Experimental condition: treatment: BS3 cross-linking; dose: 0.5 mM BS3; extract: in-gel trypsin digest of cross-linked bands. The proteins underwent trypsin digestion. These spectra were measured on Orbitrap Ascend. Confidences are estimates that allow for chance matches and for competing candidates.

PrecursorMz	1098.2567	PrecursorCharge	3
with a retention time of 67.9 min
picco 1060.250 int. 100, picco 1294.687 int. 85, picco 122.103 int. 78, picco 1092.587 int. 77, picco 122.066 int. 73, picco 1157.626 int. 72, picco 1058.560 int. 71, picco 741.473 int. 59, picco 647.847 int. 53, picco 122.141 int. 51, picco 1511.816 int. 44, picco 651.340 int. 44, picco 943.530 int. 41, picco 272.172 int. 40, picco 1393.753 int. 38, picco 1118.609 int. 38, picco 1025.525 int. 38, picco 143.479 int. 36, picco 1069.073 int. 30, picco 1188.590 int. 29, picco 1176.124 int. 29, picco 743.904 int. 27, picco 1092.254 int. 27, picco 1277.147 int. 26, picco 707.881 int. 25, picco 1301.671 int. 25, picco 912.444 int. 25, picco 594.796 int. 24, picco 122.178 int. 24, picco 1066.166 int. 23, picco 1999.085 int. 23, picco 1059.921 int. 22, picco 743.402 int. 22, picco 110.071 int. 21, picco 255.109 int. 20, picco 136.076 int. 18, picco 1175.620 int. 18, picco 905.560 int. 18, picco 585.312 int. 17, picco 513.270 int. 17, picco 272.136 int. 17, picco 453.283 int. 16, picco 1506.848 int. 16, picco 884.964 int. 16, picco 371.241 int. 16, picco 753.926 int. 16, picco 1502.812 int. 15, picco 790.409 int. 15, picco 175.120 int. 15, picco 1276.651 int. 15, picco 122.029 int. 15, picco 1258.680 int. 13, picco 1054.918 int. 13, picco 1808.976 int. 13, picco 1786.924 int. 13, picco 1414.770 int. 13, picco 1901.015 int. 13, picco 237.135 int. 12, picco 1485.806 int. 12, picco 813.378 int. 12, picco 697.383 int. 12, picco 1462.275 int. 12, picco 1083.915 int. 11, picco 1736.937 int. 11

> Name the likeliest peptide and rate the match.
DRPSVEEVIYLLAATELVHVDSDKNKVPR
Estimated confidence: 0.99

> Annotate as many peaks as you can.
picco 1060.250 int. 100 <unassigned>, picco 1294.687 int. 85 <y11>, picco 122.103 int. 78 <unassigned>, picco 1092.587 int. 77 <prec-NH3³⁺>, picco 122.066 int. 73 <unassigned>, picco 1157.626 int. 72 <y10>, picco 1058.560 int. 71 <y9>, picco 741.473 int. 59 <y6>, picco 647.847 int. 53 <y11²⁺>, picco 122.141 int. 51 <unassigned>, picco 1511.816 int. 44 <unassigned>, picco 651.340 int. 44 <b11²⁺>, picco 943.530 int. 41 <y8>, picco 272.172 int. 40 <y2>, picco 1393.753 int. 38 <y12>, picco 1118.609 int. 38 <unassigned>, picco 1025.525 int. 38 <b9>, picco 143.479 int. 36 <unassigned>, picco 1069.073 int. 30 <unassigned>, picco 1188.590 int. 29 <b10>, picco 1176.124 int. 29 <b21²⁺+i>, picco 743.904 int. 27 <b13²⁺+i>, picco 1092.254 int. 27 <prec-H2O³⁺>, picco 1277.147 int. 26 <b23²⁺+i>, picco 707.881 int. 25 <b12²⁺>, picco 1301.671 int. 25 <b11>, picco 912.444 int. 25 <b8>, picco 594.796 int. 24 <b10²⁺>, picco 122.178 int. 24 <unassigned>, picco 1066.166 int. 23 <unassigned>, picco 1999.085 int. 23 <b18>, picco 1059.921 int. 22 <y28³⁺>, picco 743.402 int. 22 <b13²⁺>, picco 110.071 int. 21 <immonium H>, picco 255.109 int. 20 <b2-NH3>, picco 136.076 int. 18 <immonium Y>, picco 1175.620 int. 18 <b21²⁺>, picco 905.560 int. 18 <unassigned>, picco 585.312 int. 17 <unassigned>, picco 513.270 int. 17 <b9²⁺>, picco 272.136 int. 17 <b2>, picco 453.283 int. 16 <unassigned>, picco 1506.848 int. 16 <y13>, picco 884.964 int. 16 <b16-H2O²⁺>, picco 371.241 int. 16 <y3>, picco 753.926 int. 16 <y13²⁺>, picco 1502.812 int. 15 <unassigned>, picco 790.409 int. 15 <unassigned>, picco 175.120 int. 15 <y1>, picco 1276.651 int. 15 <b23²⁺>, picco 122.029 int. 15 <unassigned>, picco 1258.680 int. 13 <unassigned>, picco 1054.918 int. 13 <unassigned>, picco 1808.976 int. 13 <unassigned>, picco 1786.924 int. 13 <b16>, picco 1414.770 int. 13 <b12>, picco 1901.015 int. 13 <unassigned>, picco 237.135 int. 12 <internal-VH>, picco 1485.806 int. 12 <b13>, picco 813.378 int. 12 <b7>, picco 697.383 int. 12 <y12²⁺>, picco 1462.275 int. 12 <unassigned>, picco 1083.915 int. 11 <unassigned>, picco 1736.937 int. 11 <y15>